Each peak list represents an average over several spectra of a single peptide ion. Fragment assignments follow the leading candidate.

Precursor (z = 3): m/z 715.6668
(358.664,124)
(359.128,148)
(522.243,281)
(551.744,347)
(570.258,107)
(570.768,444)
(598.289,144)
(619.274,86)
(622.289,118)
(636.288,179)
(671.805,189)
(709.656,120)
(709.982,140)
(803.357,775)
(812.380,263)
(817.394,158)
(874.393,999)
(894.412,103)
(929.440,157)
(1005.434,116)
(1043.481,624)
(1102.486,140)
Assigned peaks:
y4: 619.27
y5++: 358.66
y6: 803.36
y7: 874.39
y8: 1005.43
y9: 1102.49
y9++: 551.74
b5: 570.26
b8: 929.44
b9: 1043.48
b9++: 522.24
b10++: 570.77
b11++: 636.29
b12++: 671.81
precursor-H2O+++: 709.66
precursor-NH3+++: 709.98
Sequences that fit:
1. FGLDHPYVNPMASPEEWR, probability 90%
Mods: none; Molecular formula: C98H137N25O28S; Monoisotopic mass: 2143.9786 Da; Explained intensity: 84%; Stretches of unproven order: F1-H5, P6-V8, E15-R18

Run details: The material is from Zea mays. The technique used to fragment the peptides was CID.